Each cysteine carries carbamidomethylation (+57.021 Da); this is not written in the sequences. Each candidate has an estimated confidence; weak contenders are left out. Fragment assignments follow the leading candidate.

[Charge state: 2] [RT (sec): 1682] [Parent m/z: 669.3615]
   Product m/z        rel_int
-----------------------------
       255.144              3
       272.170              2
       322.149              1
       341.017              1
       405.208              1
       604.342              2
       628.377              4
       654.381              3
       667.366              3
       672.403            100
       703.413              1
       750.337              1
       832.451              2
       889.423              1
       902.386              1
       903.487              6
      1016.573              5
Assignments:
* 604.342 = y5
* 703.413 = y6 +V
* 832.451 = y7 +E
* 903.487 = y8 +A
* 1016.573 = y9 +L
* 322.149 = b3 +PSH
Proposed sequence: PSHLAEVLQSTR [0.90]
Formula: C57H96N18O19
Mass error: -1.1 ppm
Precursor neutral mass: 1336.708 Da

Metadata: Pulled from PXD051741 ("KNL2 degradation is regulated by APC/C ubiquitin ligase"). Sampled organism(s): Arabidopsis thaliana. Peptides were generated by digestion with trypsin. The spectra were recorded on maXis.